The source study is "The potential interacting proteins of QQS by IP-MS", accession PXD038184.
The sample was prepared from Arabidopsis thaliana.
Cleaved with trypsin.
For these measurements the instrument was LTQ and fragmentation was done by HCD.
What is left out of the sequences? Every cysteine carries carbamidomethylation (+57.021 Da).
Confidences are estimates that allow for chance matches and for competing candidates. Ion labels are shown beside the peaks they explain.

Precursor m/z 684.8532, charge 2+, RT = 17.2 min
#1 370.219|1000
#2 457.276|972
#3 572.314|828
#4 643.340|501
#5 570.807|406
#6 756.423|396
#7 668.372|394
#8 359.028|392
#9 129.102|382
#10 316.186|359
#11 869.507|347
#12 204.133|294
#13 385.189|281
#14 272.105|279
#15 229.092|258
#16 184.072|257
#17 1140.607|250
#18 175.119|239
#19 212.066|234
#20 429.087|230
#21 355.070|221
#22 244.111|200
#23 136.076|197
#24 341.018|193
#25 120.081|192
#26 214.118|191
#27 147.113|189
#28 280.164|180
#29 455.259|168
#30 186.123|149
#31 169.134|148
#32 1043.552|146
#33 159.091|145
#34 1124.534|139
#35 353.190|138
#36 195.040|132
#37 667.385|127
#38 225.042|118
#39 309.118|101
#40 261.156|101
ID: unidentified
Observed mass: 1367.692 Da